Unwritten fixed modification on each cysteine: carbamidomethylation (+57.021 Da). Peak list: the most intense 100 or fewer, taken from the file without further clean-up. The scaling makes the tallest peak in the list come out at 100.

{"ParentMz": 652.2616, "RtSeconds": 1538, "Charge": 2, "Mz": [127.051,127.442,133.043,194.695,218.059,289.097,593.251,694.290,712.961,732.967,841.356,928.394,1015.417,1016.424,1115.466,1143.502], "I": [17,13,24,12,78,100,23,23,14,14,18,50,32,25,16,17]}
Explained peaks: 593.25 (y5+), 694.29 (y6+), 841.36 (y7+), 928.39 (y8+), 1015.42 (y9+), 1143.50 (y11+), 218.06 (b2+), 289.10 (b3+), 133.04 (a1+), 1016.42 (y9+ 13C)
Putative peptide: CGASSFTCSNGR
ID confidence: secure, 99%
Modified residues: only the fixed ones | Molecular formula: C49H78N18O20S2 | Error: +0.4 ppm | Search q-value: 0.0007 | Protein match: Low-density lipoprotein receptor-related protein 2 (LRP2, P98164) | Species: Homo sapiens | Neutral mass: 1302.509 Da | Residues whose order the peaks leave open: C8-R12

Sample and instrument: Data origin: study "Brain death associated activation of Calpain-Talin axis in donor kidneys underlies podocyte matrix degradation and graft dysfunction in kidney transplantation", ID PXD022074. Source organism: Homo sapiens. The protease used was trypsin. Spectrometer: Q Exactive HF.